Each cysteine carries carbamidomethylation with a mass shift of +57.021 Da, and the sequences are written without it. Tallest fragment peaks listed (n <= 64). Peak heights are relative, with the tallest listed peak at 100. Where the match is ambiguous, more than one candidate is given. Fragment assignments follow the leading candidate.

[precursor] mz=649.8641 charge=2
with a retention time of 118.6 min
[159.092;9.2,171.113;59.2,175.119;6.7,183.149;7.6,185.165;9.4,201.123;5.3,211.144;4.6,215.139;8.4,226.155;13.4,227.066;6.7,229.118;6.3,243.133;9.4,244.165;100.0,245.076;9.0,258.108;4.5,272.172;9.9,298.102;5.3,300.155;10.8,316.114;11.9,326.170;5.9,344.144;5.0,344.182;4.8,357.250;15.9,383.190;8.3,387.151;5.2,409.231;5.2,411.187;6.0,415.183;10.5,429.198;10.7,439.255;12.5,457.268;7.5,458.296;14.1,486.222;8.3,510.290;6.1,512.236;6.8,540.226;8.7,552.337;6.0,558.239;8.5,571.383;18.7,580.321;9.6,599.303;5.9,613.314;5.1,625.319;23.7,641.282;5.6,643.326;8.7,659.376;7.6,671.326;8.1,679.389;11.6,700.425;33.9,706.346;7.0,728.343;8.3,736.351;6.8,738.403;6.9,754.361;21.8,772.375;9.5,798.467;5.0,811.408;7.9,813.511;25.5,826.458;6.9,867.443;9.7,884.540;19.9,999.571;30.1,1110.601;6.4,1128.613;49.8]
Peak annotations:
mz,ion
244.165,y2+
357.250,y3+
458.296,y4+
571.383,y5+
700.425,y6+
813.511,y7+
884.540,y8+
999.571,y9+
1128.613,y10+
171.113,b2+
300.155,b3+
415.183,b4+
486.222,b5+
599.303,b6+
728.343,b7+
226.155,y2-H2O+
1110.601,y10-H2O+
183.149,int IP-CO
201.123,int VE-CO
211.144,int IP
215.139,int IT
227.066,int ED-H2O
229.118,int VE
243.133,int LE
245.076,int ED
298.102,int EDA-H2O
316.114,int EDA
326.170,int EIT-H2O
344.144,int VED
344.182,int EIT
429.198,int EDAL
457.268,int LEIT
What it could be:
  AVEDALEITIPK - 0.99
Elemental formula: C58H99N13O20
Theoretical neutral mass: 1297.7129 Da
Precursor mass error: +0.5 ppm
Share of listed intensity explained: 66%
From protein: Hydrogenase large subunit (mbhL1, O66895)
Position in protein: 76-87
Protein's organism: Aquifex aeolicus
Residues the ladder does not order: A1-V2, P11-K12

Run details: Species of origin: Aquifex aeolicus. Sample conditions: strain: VF5; material: cells; medium: SME mineral medium with thiosulfate under H2/CO2; time: late exponential phase; extract: total protein extract (5% SDS), S-Trap digestion. The protease used was trypsin. Mass spectrometer Q Exactive, fragmentation HCD.